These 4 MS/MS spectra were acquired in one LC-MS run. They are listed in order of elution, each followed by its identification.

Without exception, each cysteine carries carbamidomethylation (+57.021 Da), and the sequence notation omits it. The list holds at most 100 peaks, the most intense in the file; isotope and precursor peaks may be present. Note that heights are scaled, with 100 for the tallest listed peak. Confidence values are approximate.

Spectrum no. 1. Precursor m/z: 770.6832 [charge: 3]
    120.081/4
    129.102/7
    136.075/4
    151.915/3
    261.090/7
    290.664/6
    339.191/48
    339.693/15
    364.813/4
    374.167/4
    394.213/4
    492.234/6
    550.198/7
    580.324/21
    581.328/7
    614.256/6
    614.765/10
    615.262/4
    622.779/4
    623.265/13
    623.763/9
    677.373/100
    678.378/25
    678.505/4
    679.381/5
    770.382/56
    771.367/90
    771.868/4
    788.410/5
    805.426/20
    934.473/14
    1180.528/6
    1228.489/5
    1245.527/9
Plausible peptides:
1. QSKPEDSASAEDMEQPPGPGPR | good, 90%
Matched peaks:
- 677.37: y7
- 339.19: y7²⁺
- 678.38: y7 isotope
- 580.32: y6
- 805.43: y8
- 339.69: y7²⁺ isotope
- 934.47: y9
- 623.27: b12²⁺
- 623.76: b12²⁺ isotope
- 1245.53: b12
- 261.09: int ME
- 581.33: y6 isotope
- 1180.53: y11
- 290.66: y6²⁺
- 614.26: b12-H2O²⁺
- 788.41: y8-NH3
- 679.38: y7 2nd isotope
- 1228.49: b12-NH3

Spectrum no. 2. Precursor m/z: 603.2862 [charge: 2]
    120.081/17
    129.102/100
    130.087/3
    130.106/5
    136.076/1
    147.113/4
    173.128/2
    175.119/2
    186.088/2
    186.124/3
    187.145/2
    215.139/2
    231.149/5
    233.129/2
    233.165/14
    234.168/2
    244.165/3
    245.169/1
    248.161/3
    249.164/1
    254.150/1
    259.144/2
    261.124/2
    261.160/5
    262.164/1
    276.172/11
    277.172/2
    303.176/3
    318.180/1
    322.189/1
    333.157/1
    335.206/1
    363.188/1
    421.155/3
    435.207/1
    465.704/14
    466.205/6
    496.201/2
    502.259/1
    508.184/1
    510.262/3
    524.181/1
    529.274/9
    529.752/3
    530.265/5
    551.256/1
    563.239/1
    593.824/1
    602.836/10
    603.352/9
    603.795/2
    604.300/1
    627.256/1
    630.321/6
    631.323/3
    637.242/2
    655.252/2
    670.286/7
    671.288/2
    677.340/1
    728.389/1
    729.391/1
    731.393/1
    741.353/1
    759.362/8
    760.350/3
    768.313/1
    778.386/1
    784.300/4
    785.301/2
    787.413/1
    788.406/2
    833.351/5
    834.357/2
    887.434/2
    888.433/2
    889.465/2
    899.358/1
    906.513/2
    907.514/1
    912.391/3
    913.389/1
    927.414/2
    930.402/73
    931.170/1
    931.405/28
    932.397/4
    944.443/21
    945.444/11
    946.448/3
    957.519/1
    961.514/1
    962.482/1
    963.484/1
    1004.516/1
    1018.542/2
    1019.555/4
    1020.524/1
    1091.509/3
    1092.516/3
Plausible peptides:
1. FKPYCSFEK | firm, 99%
Matched peaks:
- 129.10: y1-H2O
- 930.40: b7
- 931.41: b7 isotope
- 120.08: imm. F
- 465.70: b7²⁺
- 276.17: b2
- 670.29: y5
- 466.21: b7²⁺ isotope
- 130.11: y1-H2O isotope
- 833.35: y6
- 784.30: int PYCSFE
- 147.11: y1
- 529.75: y8²⁺
- 130.09: y1-NH3
- 421.16: int PYC
- 912.39: b7-H2O
- 510.26: y4
- 655.25: int PYCSF
- 671.29: y5 isotope
- 259.14: b2-NH3
- 834.36: y6 isotope
- 785.30: int PYCSFE isotope
- 136.08: imm. Y
- 508.18: int PYCS
- 913.39: b7-H2O isotope
- 524.18: int CSFE
Looks chimeric with: LFGQETPEQR, charge 2, m/z 602.80; its peaks: y1 175.12, b2 261.16, y2 303.18, b3 318.18, y4 529.27, y5 630.32, y6 759.36, y8 944.44, y9 1091.51

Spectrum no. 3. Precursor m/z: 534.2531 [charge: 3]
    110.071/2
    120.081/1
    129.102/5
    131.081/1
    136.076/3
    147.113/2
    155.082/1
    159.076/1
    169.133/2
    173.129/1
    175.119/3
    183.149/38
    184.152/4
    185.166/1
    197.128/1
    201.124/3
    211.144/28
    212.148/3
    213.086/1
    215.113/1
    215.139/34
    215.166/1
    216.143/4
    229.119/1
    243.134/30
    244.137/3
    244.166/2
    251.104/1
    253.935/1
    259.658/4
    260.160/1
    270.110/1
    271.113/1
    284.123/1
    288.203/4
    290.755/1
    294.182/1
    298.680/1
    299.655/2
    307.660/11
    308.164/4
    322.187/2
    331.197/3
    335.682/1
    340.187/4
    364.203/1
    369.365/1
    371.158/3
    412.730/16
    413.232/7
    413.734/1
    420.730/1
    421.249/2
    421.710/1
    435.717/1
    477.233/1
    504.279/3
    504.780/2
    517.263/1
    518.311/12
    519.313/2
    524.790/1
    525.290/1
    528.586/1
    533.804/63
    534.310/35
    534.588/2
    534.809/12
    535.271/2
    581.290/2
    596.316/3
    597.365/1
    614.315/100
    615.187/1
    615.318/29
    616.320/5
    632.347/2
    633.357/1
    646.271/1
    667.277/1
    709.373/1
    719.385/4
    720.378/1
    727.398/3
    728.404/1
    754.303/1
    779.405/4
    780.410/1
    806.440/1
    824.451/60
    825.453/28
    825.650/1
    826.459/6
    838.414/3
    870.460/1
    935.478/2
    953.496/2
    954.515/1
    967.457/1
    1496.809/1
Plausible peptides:
1. MKDYESQSNPVFR | good, 90%
Matched peaks:
- 518.31: y4
- 719.39: y6
- 259.66: y4²⁺
- 175.12: y1
- 136.08: imm. Y
- 519.31: y4 isotope
- 632.35: y5
- 322.19: y2
- 421.25: y3
- 120.08: imm. F
- 528.59: precursor-NH3³⁺
- 754.30: b6
- 667.28: b5
- 260.16: y4²⁺ isotope
- 633.36: y5 isotope
Looks chimeric with: IEPIPGESPK, charge 2, m/z 533.79; its peaks: y1 147.11, b2 243.13, y2 244.17, y3 331.20, b3 340.19, y5 517.26, y6 614.32, y7 727.40, y8 824.45, y9 953.50

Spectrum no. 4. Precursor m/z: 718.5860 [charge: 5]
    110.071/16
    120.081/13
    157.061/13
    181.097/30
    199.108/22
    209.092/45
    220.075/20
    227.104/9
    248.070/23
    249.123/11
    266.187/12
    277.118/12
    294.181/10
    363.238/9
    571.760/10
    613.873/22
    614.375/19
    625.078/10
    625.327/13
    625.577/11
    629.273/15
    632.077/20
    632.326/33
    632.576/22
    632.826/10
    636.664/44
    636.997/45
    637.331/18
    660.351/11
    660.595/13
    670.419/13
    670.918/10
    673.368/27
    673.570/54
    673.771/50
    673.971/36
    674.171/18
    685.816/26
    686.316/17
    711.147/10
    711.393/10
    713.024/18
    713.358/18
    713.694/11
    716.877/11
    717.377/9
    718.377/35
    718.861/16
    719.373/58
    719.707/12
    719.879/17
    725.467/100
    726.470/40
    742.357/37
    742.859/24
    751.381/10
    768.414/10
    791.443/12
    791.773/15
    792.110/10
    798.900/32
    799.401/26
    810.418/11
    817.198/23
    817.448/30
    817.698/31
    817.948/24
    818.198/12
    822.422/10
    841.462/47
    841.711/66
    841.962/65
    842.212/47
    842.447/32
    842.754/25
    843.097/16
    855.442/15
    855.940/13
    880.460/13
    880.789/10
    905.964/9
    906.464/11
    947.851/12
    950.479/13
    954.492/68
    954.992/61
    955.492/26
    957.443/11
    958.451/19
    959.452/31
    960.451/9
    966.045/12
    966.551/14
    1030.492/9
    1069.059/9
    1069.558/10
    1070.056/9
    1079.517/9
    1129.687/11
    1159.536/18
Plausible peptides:
1. EPPPVTQPENKPESKPGPAGPDLPPGHIPIQVIR | good, 90%
Matched peaks:
- 725.47: y6
- 673.57: y32⁵⁺ isotope
- 673.77: y32⁵⁺ 2nd isotope
- 209.09: b2-H2O
- 726.47: y6 isotope
- 673.97: y32⁵⁺ 3rd isotope
- 673.37: y32⁵⁺
- 613.87: y11²⁺
- 199.11: a2
- 958.45: b9-NH3
- 614.38: y11²⁺ isotope
- 110.07: imm. H
- 791.77: y23³⁺ isotope
- 966.55: y19²⁺ isotope
- 670.42: y12²⁺
- 966.05: y19²⁺
- 791.44: y23³⁺
- 1129.69: y10
- 670.92: y12²⁺ isotope
- 792.11: y23³⁺ 2nd isotope
- 227.10: b2
- 363.24: y6²⁺

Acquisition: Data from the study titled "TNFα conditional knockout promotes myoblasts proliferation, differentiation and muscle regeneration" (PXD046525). organism=Mus musculus. The study asks how loss of TNFα in muscle affects myoblast differentiation and which proteins in the TNFα pathway change. Primary myoblasts from floxed control and TNFα conditional knockout mice were differentiated for 2 days, and their nuclear and cytoplasmic proteins were profiled separately. Experimental condition: material: primary myoblasts; genotype: floxed control (Tnf flox); time: 2 days differentiation; extract: cytoplasmic protein fraction. The digest was prepared with trypsin. Note that the data were acquired on Orbitrap Exploris 480 with HCD fragmentation.